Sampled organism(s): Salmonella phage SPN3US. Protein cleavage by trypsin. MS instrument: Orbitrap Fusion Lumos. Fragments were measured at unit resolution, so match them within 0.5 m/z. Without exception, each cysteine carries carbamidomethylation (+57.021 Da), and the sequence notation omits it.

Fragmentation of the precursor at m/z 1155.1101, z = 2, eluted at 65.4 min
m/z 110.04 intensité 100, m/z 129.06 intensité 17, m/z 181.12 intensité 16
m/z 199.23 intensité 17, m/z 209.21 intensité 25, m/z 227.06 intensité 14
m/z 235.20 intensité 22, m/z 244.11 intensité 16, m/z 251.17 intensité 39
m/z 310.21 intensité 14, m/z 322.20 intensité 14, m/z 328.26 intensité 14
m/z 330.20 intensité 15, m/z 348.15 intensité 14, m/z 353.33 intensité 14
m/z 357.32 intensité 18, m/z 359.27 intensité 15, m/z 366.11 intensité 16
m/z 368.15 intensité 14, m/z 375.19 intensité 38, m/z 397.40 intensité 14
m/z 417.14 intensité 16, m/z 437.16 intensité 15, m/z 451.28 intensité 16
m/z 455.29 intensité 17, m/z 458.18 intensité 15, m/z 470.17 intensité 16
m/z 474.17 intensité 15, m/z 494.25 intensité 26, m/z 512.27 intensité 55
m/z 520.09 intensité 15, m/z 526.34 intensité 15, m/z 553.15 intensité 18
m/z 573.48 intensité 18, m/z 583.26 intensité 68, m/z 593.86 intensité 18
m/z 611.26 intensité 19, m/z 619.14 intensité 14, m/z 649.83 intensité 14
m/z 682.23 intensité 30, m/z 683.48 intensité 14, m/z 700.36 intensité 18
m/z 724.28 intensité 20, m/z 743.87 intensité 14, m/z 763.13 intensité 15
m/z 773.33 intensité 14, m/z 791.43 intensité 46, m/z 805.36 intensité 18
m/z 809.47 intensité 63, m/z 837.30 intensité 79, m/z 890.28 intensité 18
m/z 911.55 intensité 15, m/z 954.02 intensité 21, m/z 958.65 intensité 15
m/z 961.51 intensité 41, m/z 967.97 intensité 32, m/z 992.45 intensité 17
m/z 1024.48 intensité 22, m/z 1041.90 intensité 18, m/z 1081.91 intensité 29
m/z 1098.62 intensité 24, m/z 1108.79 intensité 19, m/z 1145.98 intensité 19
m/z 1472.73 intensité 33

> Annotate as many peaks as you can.
110.04  immonium H
129.06  y1-H2O+
199.23  a2+
209.21  b2-H2O+
227.06  b2+
244.11  y2-H2O+
375.19  y3+
470.17  b4+
494.25  y4-H2O+
512.27  y4+
553.15  b5-H2O+
583.26  y5+
611.26  y11++
649.83  b12++
682.23  y6+ or b6-H2O+
700.36  b6+
805.36  y15++ or b15-H2O++
837.30  b7+
911.55  y17-H2O++
967.97  b18++
1024.48  b19++
1041.90  y19++
1098.62  y20++
1145.98  p-H2O++
1472.73  y14+

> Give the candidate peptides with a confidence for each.
LIDQTEHPGPLPETVVAHLDK, probability 0.99